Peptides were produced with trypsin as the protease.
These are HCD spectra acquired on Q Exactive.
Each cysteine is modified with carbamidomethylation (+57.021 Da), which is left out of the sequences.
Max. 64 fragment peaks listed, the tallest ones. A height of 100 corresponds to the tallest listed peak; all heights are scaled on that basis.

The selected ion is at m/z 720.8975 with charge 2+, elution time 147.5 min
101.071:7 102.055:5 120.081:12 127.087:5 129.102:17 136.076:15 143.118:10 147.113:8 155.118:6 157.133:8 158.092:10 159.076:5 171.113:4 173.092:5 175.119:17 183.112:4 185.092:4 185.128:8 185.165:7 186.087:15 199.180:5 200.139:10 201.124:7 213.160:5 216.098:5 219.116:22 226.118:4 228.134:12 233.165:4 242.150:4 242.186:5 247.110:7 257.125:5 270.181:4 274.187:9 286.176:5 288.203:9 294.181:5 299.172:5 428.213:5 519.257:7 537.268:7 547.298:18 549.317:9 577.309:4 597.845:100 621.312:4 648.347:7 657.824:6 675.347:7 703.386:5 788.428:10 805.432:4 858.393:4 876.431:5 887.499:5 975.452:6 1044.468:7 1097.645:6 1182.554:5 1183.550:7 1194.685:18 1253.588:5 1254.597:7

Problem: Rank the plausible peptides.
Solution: M[Oxidation]VPPLVISANEVR
Conf.: secure, 99%
Other possibilities: nothing close

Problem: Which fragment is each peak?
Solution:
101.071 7 ?
102.055 5 immonium E
120.081 12 ?
127.087 5 ?
129.102 17 ?
136.076 15 ?
143.118 10 ?
147.113 8 ?
155.118 6 ?
157.133 8 ?
158.092 10 y1-NH3
159.076 5 ?
171.113 4 ?
173.092 5 ?
175.119 17 y1
183.112 4 b2-CH4SO
185.092 4 ?
185.128 8 ?
185.165 7 ?
186.087 15 ?
199.180 5 ?
200.139 10 ?
201.124 7 ?
213.160 5 ?
216.098 5 ?
219.116 22 a2
226.118 4 ?
228.134 12 ?
233.165 4 ?
242.150 4 ?
242.186 5 ?
247.110 7 b2
257.125 5 ?
270.181 4 ?
274.187 9 y2
286.176 5 ?
288.203 9 ?
294.181 5 VPP internal
299.172 5 ?
428.213 5 ?
519.257 7 ?
537.268 7 ?
547.298 18 ?
549.317 9 y10 2+
577.309 4 ?
597.845 100 y11 2+
621.312 4 ?
648.347 7 ?
657.824 6 ?
675.347 7 y6
703.386 5 ?
788.428 10 y7
805.432 4 ?
858.393 4 ?
876.431 5 ?
887.499 5 y8
975.452 6 ?
1044.468 7 ?
1097.645 6 y10
1182.554 5 ?
1183.550 7 ?
1194.685 18 y11
1253.588 5 ?
1254.597 7 ?

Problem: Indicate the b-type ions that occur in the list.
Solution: b2.

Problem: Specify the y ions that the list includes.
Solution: y1, y2, y6, y7, y8, y10 and y11.

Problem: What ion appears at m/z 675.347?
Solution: m/z 675.347 represents y6, namely the last 6 residues (SANEVR), charge 1+.

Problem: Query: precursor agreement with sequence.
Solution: -0.1 ppm, based on a calculated m/z of 720.8976.